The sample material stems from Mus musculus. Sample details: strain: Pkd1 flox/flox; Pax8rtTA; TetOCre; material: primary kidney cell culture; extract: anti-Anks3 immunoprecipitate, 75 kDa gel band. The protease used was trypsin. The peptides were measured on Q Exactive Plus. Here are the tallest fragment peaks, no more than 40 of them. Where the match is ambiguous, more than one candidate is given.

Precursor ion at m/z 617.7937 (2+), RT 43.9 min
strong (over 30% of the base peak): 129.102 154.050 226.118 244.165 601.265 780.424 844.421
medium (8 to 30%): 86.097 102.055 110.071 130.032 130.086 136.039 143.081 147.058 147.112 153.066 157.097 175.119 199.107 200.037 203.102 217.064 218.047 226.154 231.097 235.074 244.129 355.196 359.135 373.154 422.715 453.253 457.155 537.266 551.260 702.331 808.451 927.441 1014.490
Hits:
* GVSM[Oxidation]PNM[Oxidation]LEPK, probability 99%
PTMs: oxidation on M4 and oxidation on M7
Formula: C51H87N13O18S2
Calculated monoisotopic mass: 1233.5733 Da
Precursor error: -0.4 ppm
Bond coverage: 5 of 10
Precursor neutral mass: 1233.573 Da
Residues whose order the peaks leave open: G1-V2, P5-E9
Labelled peaks: y7 (844.421) | a2 (129.102) | y2 (244.165) | y7-64 (780.424) | b3-18 (226.118) | internal PNM[Oxidation]LE (601.265) | b2 (157.097) | Imm-E (102.055) | internal SM[Oxidation] (235.074) | b3 (244.129) | y7^2 (422.715) | Imm-L/I (86.097) | y1 (147.112) | internal SM[Oxidation]-18 (217.064) | y9-64 (1014.490) | y2-18 (226.154) | b4-18 (373.154) | internal M[Oxidation]PN (359.135) | y3-18 (355.196) | y1-17 (130.086)